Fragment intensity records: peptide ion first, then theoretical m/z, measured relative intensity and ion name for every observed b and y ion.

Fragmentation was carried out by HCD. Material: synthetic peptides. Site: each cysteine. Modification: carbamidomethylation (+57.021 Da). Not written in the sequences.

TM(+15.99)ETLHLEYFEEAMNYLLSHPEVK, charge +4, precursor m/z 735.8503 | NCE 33
147.113 17 y1
246.181 33 y2
249.090 29 b2
348.687 6 y6(2+)
365.165 24 b6(2+)
378.133 10 b3
405.229 7 y7(2+)
421.707 6 b7(2+)
461.771 10 y8(2+)
472.277 100 y4
479.181 4 b4
486.229 20 b8(2+)
543.303 8 y9(2+)
567.760 20 b9(2+)
600.325 13 y10(2+)
609.336 25 y5
641.295 8 b10(2+)
665.845 16 y11(2+)
696.367 65 y6
701.363 18 y12(2+)
705.816 22 b11(2+)
729.324 10 b6
765.885 13 y13(2+)
770.337 37 b12(2+)
783.712 4 y19(3+)
805.856 24 b13(2+)
809.452 100 y7
821.407 10 y20(3+)
830.406 18 y14(2+)
842.408 10 b7
898.104 6 y22(3+)
903.940 12 y15(2+)
922.536 61 y8
928.398 6 b15(2+)
971.450 23 b8
985.472 7 y16(2+)
1009.929 5 b16(2+)
1085.599 24 y9
1106.535 4 y18(2+)
1134.514 24 b9
1199.642 25 y10
1281.582 10 b10
1330.682 9 y11
1401.719 6 y12
1410.625 7 b11

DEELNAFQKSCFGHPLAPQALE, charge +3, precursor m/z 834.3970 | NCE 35
148.060 100 y1
245.077 68 b2
261.145 73 y2
374.119 83 b3
487.203 20 b4
557.293 9 y5
672.284 32 b6
819.352 15 b7
832.362 32 b14(2+)
880.888 8 b15(2+)
937.431 36 b16(2+)
972.949 93 b17(2+)
1021.475 7 b18(2+)
1085.505 27 b19(2+)
1121.023 11 b20(2+)

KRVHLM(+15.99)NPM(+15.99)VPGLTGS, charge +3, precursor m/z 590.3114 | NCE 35
106.050 48 y1
163.071 49 y2
264.119 24 y3
285.203 3 b2
317.711 3 b5(2+)
377.203 2 y4
391.229 3 b6(2+)
448.250 31 b7(2+)
496.777 23 b8(2+)
521.331 10 b4
531.277 23 y6
570.294 100 b9(2+)
619.828 90 b10(2+)
634.415 8 b5
668.355 7 b11(2+)
696.866 51 b12(2+)
753.408 11 b13(2+)
781.450 8 b6
895.493 20 b7
1139.581 3 b9
1238.650 8 b10

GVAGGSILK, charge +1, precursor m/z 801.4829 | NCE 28
147.113 14 y1
157.097 2 b2
228.134 6 b3
260.197 37 y2
285.156 7 b4
342.177 18 b5
373.281 47 y3
429.209 67 b6
460.313 36 y4
517.334 27 y5
542.293 79 b7
574.356 80 y6
645.393 100 y7
655.377 46 b8
744.461 5 y8

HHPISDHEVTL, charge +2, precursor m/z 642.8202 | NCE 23
233.150 13 y2
275.125 88 b2
477.215 38 b8(2+)
526.749 100 b9(2+)
574.291 34 y10(2+)
577.273 65 b10(2+)
824.380 8 b7
953.422 13 b8
1010.515 99 y9
1052.491 8 b9

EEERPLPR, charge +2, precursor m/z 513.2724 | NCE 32
175.119 15 y1
241.658 3 y4(2+)
259.092 4 b2
272.172 16 y2
319.708 34 y5(2+)
384.230 100 y6(2+)
385.256 2 y3
388.135 1 b3
448.751 27 y7(2+)
482.309 55 y4
544.236 14 b4
638.410 1 y5
641.289 1 b5
754.373 17 b6
767.452 1 y6
851.426 6 b7

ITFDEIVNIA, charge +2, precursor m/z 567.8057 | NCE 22
203.139 21 y2
215.139 13 b2
477.234 12 b4
606.277 9 b5
719.361 28 b6
818.429 20 b7
932.472 100 b8

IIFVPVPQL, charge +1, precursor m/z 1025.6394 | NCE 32
227.175 30 b2
260.160 5 y2
357.213 100 y3
374.244 42 b3
456.282 2 y4
473.312 7 b4
553.334 11 y5
570.365 9 b5
652.403 2 y6
669.433 2 b6
894.545 2 b8

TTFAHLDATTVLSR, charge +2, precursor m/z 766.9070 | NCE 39
175.119 42 y1
203.103 24 b2
262.151 9 y2
350.171 12 b3
375.235 10 y3
421.208 6 b4
474.303 8 y4
556.807 21 y10(2+)
558.267 15 b5
575.351 8 y5
592.325 4 y11(2+)
671.351 6 b6
676.399 15 y6
747.436 91 y7
786.378 5 b7
857.415 4 b8
862.463 98 y8
975.547 100 y9
1112.606 40 y10
1183.643 19 y11
1330.711 7 y12